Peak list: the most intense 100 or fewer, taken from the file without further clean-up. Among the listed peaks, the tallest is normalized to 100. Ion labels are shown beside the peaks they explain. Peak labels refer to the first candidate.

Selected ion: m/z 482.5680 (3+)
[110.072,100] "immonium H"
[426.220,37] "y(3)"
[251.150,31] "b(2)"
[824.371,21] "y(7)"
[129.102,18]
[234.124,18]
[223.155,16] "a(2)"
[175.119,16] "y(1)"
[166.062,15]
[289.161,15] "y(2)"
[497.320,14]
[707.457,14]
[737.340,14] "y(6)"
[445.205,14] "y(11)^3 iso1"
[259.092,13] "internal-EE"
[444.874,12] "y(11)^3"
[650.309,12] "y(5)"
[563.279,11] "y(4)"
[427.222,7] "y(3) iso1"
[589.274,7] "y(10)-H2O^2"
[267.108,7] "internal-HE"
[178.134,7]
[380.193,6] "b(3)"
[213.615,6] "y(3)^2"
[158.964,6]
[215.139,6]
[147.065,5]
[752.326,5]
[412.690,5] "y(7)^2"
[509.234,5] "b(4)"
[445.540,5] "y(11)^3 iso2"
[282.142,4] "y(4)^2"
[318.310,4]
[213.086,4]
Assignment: LHEELSSSHHNR (firm, 99%)
Modifications: none | Elemental formula: C59H92N22O21 | Theoretical neutral mass: 1444.6807 Da | Explained intensity: 76% | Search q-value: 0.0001 | Protein match: Corepressor interacting with RBPJ 1 (CIR1, Q86X95) | Residues: 318-329 | Organism: Homo sapiens | Observed mass: 1444.682 Da | Stretches of unproven order: none

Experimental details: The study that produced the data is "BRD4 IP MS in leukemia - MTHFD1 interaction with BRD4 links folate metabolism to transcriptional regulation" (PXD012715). Sample organism: Homo sapiens. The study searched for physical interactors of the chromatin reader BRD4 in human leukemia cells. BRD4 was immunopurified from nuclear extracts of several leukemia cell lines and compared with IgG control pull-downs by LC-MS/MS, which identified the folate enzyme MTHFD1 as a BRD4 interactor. Experimental condition: material: nuclear extract of leukemia cells; treatment: anti-BRD4 pull-down; extract: BRD4 immunopurification, on-bead digest. The sample was digested using trypsin. Recorded with HCD fragmentation (instrument: Q Exactive).